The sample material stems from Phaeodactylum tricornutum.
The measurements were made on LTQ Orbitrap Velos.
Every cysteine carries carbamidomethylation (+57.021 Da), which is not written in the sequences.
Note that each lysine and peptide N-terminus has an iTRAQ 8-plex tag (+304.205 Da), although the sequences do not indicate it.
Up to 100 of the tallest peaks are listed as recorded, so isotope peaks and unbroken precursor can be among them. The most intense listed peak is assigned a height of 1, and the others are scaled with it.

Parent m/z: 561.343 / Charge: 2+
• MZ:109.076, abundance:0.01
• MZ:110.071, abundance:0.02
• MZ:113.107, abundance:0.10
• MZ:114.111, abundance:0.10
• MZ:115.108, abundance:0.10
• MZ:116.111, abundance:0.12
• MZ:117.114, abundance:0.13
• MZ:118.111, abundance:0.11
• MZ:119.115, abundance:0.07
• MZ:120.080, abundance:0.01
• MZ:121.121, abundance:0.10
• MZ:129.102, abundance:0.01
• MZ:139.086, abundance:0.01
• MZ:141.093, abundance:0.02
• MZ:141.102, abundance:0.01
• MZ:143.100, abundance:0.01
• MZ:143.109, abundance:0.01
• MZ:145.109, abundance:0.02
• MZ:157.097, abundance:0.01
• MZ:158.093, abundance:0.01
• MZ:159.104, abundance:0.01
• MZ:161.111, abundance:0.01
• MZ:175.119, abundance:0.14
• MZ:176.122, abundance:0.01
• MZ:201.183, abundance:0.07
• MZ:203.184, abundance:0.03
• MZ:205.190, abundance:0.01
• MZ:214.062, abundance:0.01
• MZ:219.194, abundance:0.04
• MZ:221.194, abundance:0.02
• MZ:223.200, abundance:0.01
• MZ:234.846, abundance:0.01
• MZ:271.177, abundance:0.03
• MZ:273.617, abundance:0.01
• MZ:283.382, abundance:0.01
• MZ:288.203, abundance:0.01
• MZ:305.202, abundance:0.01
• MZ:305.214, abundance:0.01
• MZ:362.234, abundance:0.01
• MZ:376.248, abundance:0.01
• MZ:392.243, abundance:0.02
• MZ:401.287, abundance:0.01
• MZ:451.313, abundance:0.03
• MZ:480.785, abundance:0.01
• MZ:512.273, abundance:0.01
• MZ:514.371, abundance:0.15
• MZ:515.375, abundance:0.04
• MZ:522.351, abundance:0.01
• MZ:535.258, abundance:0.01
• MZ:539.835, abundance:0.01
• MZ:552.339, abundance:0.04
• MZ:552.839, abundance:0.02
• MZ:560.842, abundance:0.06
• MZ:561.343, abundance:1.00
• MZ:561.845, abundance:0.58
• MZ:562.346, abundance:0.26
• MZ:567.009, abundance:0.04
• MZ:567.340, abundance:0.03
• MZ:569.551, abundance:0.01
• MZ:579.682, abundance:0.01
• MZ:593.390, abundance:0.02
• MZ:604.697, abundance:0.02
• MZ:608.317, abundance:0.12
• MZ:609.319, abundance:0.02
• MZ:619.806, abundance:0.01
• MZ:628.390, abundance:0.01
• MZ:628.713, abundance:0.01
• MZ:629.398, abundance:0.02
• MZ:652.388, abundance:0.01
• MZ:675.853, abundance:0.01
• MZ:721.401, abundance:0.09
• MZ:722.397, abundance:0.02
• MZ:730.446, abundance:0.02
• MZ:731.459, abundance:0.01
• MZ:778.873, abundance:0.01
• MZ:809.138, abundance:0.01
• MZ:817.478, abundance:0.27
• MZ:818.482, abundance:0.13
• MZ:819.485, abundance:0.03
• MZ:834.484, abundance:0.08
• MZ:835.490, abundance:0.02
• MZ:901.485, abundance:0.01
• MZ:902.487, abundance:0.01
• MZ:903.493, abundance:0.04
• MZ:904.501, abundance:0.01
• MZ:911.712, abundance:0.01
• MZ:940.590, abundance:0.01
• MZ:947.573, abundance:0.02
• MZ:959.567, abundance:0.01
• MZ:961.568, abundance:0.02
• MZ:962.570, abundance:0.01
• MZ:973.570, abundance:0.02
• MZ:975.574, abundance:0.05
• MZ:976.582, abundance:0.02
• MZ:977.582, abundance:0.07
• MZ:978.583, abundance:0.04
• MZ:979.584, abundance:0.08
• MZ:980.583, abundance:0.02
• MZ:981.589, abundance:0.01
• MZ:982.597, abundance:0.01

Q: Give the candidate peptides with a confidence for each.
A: STDLLIR
Assignment confidence: 99%

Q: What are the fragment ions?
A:
- tag reporter, 113.107
- tag reporter, 114.111
- tag reporter, 115.108
- tag reporter, 116.111
- tag reporter, 117.114
- tag reporter, 118.111
- tag reporter, 119.115
- tag reporter, 121.121
- y1-NH3, 158.093
- y1, 175.119
- y1 iso1, 176.122
- y2-NH3, 271.177
- y2, 288.203
- whole tag, 305.214
- b1, 392.243
- y3, 401.287
- y4, 514.371
- y4 iso1, 515.375
- prec-H2O^2, 552.339
- prec-H2O^2 iso1, 552.839
- prec^2, 561.343
- prec^2 iso1, 561.845
- prec^2 iso2, 562.346
- b3, 608.317
- b3 iso1, 609.319
- y5, 629.398
- b4, 721.401
- b4 iso1, 722.397
- y6, 730.446
- y6 iso1, 731.459
- b5, 834.484
- b5 iso1, 835.490
- b6, 947.573

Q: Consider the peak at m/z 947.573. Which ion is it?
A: What appears at m/z 947.573 is b6, namely the first 6 residues (STDLLI), charge 1+.

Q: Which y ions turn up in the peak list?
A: y1, y2, y3, y4, y5 and y6.

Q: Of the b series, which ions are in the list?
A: b1, b3, b4, b5 and b6.